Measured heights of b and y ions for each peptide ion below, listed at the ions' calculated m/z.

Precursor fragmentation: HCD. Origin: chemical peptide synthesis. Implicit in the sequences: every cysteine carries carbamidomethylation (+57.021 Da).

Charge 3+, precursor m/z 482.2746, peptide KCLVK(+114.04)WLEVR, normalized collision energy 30
175.119 : 15 <y1>; 274.187 : 44 <y2>; 289.133 : 8 <b2>; 372.215 : 3 <b5++>; 402.217 : 10 <b3>; 403.230 : 78 <y3>; 465.255 : 11 <b6++>; 472.769 : 18 <y6++>;
501.285 : 34 <b4>; 516.314 : 100 <y4>; 521.797 : 4 <b7++>; 522.303 : 5 <y7++>; 702.393 : 92 <y5>; 743.423 : 18 <b5>; 929.503 : 5 <b6>; 944.531 : 4 <y6>;
1043.600 : 3 <y7>

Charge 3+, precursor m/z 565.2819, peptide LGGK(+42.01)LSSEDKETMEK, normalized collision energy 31
147.113 : 11 <y1>; 171.113 : 10 <b2>; 228.134 : 18 <b3>; 276.155 : 6 <y2>; 383.194 : 1 <y6++>; 398.240 : 9 <b4>; 407.196 : 1 <y3>; 440.708 : 5 <y7++>;
508.244 : 6 <y4>; 511.324 : 1 <b5>; 548.745 : 6 <y9++>; 592.261 : 19 <y10++>; 637.286 : 6 <y5>; 648.803 : 29 <y11++>; 733.856 : 6 <y12++>; 762.367 : 28 <y13++>;
765.381 : 5 <y6>; 790.877 : 100 <y14++>; 880.408 : 6 <y7>; 1009.451 : 5 <y8>; 1096.483 : 9 <y9>; 1183.515 : 26 <y10>; 1296.599 : 10 <y11>

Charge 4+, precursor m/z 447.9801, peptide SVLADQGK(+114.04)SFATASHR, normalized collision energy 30
175.119 : 29 <y1>; 187.108 : 69 <b2>; 200.109 : 10 <y3++>; 235.627 : 7 <y4++>; 286.151 : 22 <y5++>; 300.192 : 8 <b3>; 312.178 : 16 <y2>; 399.210 : 48 <y3>;
438.720 : 8 <y8++>; 470.247 : 49 <y4>; 497.243 : 9 <y13+++>; 559.789 : 7 <y9++>; 571.295 : 100 <y5>; 588.299 : 38 <y10++>; 642.332 : 67 <y6>; 652.329 : 10 <y11++>;
709.842 : 42 <y12++>; 745.361 : 35 <y13++>; 789.400 : 28 <y7>; 876.432 : 49 <y8>

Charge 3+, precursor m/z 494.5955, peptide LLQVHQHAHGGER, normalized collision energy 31
175.119 : 26 <y1>; 227.175 : 26 <b2>; 278.135 : 28 <y5++>; 313.654 : 12 <y6++>; 355.234 : 23 <b3>; 361.183 : 6 <y3>; 382.183 : 13 <y7++>; 418.204 : 36 <y4>;
428.743 : 6 <b7++>; 446.213 : 12 <y8++>; 514.742 : 100 <y9++>; 555.263 : 42 <y5>; 561.302 : 7 <b10++>; 564.276 : 90 <y10++>; 626.300 : 36 <y6>; 628.306 : 91 <y11++>;
654.334 : 29 <b12++>; 684.848 : 48 <y12++>; 763.359 : 41 <y7>; 891.418 : 26 <y8>; 927.516 : 4 <b8>; 1028.477 : 7 <y9>

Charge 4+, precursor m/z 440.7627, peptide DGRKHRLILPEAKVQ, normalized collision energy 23
147.076 : 3 <y1>; 223.142 : 1 <y4++>; 246.145 : 2 <y2>; 326.198 : 6 <b8+++>; 336.190 : 62 <y6++>; 363.893 : 77 <b9+++>; 374.240 : 4 <y3>; 392.732 : 1 <y7++>;
396.244 : 36 <b10+++>; 432.252 : 3 <b7++>; 439.258 : 26 <b11+++>; 445.277 : 32 <y4>; 462.937 : 2 <b12+++>; 488.794 : 16 <b8++>; 505.635 : 2 <b13+++>; 538.658 : 2 <b14+++>;
545.336 : 100 <b9++>; 574.320 : 14 <y5>; 658.383 : 4 <b11++>; 671.372 : 20 <y6>

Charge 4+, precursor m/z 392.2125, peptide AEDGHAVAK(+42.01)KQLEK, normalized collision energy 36
147.113 : 100 <y1>; 201.087 : 32 <b2>; 259.153 : 4 <y4++>; 276.155 : 37 <y2>; 323.200 : 5 <y5++>; 389.239 : 43 <y3>; 398.572 : 5 <y10+++>; 408.253 : 14 <y6++>;
417.579 : 3 <y11+++>; 443.771 : 21 <y7++>; 510.194 : 35 <b5>; 517.298 : 43 <y4>; 528.824 : 6 <y9++>; 645.393 : 49 <y5>; 680.300 : 19 <b7>; 815.499 : 19 <y6>;
886.536 : 30 <y7>; 985.604 : 5 <y8>; 1056.641 : 4 <y9>

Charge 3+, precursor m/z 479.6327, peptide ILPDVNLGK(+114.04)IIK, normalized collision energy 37
147.113 : 51 <y1>; 227.175 : 59 <b2>; 260.197 : 39 <y2>; 308.213 : 3 <y4++>; 373.281 : 28 <y3>; 393.266 : 1 <y6++>; 439.255 : 2 <b4>; 450.287 : 1 <y7++>;
538.324 : 1 <b5>; 605.861 : 19 <y10++>; 615.419 : 32 <y4>; 652.366 : 3 <b6>; 672.440 : 100 <y5>; 785.524 : 42 <y6>; 899.567 : 49 <y7>; 998.636 : 28 <y8>;
1064.610 : 2 <b9>; 1113.663 : 30 <y9>; 1210.715 : 1 <y10>